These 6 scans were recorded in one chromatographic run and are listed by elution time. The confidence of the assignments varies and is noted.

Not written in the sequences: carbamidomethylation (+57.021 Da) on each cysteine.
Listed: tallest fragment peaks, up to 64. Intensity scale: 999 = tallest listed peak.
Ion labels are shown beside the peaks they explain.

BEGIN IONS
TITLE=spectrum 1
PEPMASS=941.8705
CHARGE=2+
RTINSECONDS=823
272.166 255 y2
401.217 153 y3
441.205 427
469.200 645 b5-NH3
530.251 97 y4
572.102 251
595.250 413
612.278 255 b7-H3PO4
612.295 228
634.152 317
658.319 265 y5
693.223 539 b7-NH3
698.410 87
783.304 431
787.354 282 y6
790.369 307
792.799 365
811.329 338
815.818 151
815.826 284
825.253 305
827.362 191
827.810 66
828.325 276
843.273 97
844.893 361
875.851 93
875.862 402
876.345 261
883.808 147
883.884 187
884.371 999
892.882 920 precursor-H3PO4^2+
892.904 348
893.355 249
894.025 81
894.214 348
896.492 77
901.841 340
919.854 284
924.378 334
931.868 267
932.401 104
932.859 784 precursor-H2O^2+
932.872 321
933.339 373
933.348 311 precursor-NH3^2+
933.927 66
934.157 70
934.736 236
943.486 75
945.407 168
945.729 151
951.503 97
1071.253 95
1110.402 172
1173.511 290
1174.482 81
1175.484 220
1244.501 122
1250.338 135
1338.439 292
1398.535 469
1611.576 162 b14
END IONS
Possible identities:
1. QTAGQGS[+79.9663]PCEEQEEPR 0.85
PTMs: phosphorylation on S7
Chemical formula: C70H112N23O34PS
Intensity explained: 27%
Backbone bonds with an ion: 5 of 15

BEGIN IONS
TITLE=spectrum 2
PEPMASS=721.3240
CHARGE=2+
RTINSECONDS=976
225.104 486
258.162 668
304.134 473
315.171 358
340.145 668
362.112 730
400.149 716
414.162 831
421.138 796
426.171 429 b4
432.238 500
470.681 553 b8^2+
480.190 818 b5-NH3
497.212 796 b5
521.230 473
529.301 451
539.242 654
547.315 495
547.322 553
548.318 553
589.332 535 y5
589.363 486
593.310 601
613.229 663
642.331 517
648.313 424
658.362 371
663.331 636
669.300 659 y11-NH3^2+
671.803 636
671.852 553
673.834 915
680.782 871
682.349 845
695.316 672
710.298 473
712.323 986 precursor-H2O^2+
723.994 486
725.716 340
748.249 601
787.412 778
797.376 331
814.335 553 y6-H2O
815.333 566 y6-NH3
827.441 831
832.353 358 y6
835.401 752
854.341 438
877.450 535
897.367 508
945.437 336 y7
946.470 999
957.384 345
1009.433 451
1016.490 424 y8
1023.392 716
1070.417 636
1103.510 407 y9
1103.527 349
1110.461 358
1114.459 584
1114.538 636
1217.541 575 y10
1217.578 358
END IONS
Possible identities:
1. SHNSALY[+79.9663]SQVQK 0.90
PTMs: phosphorylation on Y7
Chemical formula: C58H93N18O23P
Intensity explained: 22%
Backbone bonds with an ion: 7 of 11

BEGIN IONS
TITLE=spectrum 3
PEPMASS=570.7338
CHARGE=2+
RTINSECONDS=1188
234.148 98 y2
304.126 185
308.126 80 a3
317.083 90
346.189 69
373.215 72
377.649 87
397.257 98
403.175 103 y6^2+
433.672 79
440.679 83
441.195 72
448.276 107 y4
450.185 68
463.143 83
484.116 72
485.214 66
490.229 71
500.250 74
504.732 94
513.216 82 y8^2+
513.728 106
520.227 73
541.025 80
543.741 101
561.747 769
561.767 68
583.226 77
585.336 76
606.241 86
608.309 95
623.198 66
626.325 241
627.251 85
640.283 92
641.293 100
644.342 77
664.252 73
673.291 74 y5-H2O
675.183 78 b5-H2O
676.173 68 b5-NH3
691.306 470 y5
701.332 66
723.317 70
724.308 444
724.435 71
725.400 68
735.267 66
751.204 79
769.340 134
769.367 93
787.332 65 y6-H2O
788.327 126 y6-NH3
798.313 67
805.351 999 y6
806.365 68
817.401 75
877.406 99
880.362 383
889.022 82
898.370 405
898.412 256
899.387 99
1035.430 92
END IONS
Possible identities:
1. DGYNY[+79.9663]TLSK 0.99
PTMs: phosphorylation on Y5
Chemical formula: C47H70N11O20P
Intensity explained: 27%
Backbone bonds with an ion: 5 of 8
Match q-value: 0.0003

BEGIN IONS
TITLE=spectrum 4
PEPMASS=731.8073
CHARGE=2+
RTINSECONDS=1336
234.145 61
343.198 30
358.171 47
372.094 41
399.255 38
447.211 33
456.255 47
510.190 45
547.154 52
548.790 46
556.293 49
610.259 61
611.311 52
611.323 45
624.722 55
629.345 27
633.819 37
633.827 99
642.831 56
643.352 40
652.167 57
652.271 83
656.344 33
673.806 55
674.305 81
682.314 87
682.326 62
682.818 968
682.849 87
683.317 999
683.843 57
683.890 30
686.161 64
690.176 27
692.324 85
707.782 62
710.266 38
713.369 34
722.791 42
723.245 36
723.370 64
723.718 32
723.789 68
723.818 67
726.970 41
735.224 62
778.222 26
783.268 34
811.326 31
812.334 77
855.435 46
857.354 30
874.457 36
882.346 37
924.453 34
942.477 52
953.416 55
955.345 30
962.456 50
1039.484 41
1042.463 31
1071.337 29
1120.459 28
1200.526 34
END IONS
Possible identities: unknown

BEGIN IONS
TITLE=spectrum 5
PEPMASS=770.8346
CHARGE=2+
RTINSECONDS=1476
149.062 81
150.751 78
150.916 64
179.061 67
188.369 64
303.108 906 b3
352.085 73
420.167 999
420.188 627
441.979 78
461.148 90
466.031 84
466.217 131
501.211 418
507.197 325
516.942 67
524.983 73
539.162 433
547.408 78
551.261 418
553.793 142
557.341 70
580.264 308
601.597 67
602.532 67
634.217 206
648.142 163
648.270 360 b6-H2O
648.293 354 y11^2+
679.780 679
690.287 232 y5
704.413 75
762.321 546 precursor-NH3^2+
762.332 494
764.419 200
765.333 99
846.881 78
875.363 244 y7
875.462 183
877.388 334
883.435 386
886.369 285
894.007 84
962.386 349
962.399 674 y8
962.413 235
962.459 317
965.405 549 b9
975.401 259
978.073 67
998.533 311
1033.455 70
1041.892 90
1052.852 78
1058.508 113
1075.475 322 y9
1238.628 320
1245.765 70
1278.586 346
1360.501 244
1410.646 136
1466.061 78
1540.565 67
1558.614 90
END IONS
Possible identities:
1. MNGYISNANY[+79.9663]SVK 0.98
PTMs: phosphorylation on Y10
Chemical formula: C63H98N17O24PS
Intensity explained: 27%
Backbone bonds with an ion: 7 of 12
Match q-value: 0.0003

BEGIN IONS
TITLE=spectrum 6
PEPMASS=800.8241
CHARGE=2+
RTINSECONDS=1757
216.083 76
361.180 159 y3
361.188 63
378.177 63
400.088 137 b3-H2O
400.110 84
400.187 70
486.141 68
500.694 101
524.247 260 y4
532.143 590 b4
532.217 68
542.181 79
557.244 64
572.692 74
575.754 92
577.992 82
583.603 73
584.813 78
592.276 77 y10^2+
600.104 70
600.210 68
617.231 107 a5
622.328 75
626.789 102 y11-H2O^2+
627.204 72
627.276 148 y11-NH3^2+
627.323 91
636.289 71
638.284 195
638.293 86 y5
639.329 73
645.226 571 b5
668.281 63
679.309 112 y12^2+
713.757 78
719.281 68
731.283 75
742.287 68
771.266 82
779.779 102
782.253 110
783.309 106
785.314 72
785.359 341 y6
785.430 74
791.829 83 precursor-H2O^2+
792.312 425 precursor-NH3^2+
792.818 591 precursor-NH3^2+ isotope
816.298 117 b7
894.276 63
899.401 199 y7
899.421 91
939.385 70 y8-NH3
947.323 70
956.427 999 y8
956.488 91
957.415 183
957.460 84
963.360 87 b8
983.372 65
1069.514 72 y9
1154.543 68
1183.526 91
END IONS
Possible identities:
1. Y[+79.9663]SSNLGNFNYGER 0.99
PTMs: phosphorylation on Y1
Chemical formula: C66H94N19O26P
Intensity explained: 60%
Backbone bonds with an ion: 9 of 12
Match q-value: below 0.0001

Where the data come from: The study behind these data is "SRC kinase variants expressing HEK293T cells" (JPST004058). This one is from Homo sapiens. Enzyme used for proteolysis: trypsin.